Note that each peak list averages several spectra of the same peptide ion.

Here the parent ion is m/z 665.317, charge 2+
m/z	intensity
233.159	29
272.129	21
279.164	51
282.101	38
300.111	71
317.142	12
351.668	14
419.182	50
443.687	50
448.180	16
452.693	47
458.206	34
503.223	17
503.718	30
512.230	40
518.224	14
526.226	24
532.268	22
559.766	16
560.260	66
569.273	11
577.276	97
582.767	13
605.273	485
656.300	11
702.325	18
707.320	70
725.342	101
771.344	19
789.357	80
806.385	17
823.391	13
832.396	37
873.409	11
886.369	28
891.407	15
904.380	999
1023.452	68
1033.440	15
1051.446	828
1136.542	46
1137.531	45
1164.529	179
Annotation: b2 272.129, y2 279.164, int PSD-18 282.101, int PSD 300.111, b5^2 351.668, b7-18^2 443.687, b7^2 452.693, b3 458.206, int WFPS 518.224, b8^2 526.226, int PSDFI 560.260, a4 577.276, b9^2 582.767, b4 605.273, parent-18^2 656.300, b5 702.325, y6-18 707.320, y6 725.342, b6-18 771.344, b6 789.357, b7-18 886.369, b7 904.380, a8 1023.452, b8-18 1033.440, b8 1051.446, a9 1136.542, a9 13C 1137.531, b9 1164.529
ID: RDWFPSDFIF
Confidence: 0.99
Mods: none; Elemental formula: C66H84N14O16; Intensity explained: 91%; Cleavages seen: 8 of 9; Source protein: 4-hydroxy-7-methoxy-3-oxo-3,4-dihydro-2H-1,4-benzoxazin-2-yl glucoside beta-D-glucosidase 2, chloroplastic (GLU2, Q41761); Order not shown by the fragments: R1-D2

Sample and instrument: Sample from Zea mays. Peptide fragmentation: CID.